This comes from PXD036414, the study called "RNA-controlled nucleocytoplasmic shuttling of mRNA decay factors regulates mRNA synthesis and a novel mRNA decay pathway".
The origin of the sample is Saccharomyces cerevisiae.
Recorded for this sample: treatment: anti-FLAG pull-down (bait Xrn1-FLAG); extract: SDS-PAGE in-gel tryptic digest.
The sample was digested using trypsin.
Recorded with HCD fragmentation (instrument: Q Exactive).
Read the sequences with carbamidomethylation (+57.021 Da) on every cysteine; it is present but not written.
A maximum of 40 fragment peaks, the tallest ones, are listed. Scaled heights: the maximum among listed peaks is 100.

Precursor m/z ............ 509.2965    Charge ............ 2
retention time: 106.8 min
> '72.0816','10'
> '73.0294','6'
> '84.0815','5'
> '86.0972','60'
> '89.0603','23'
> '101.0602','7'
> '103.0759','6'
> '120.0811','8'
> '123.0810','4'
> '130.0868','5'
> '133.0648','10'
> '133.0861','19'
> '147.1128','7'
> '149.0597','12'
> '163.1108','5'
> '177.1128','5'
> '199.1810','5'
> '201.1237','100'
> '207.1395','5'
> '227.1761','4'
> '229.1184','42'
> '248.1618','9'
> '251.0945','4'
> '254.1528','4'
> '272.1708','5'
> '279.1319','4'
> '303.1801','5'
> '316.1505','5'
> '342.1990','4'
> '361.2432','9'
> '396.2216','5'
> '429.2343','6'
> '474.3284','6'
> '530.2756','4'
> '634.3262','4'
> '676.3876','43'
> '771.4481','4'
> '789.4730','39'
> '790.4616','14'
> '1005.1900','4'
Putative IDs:
  DLLSDILTK - near certain
Modifications: none | Molecular formula: C45H80N10O16 | Monoisotopic mass: 1016.5754 Da | Error: +3.0 ppm | Explained intensity: 66% | Observed mass: 1016.578 Da
Annotated peaks:
- y1, 147.1128
- y2, 248.1618
- y3, 361.2432
- y4, 474.3284
- y6, 676.3876
- y7, 789.4730
- b2, 229.1184
- b3, 342.1990
- b4, 429.2343
- y1-NH3, 130.0868
- a2, 201.1237
- internal LL-CO, 199.1810
- internal LL, 227.1761
- internal LSD, 316.1505
- immonium K-NH3, 84.0815
- immonium L/I, 86.0972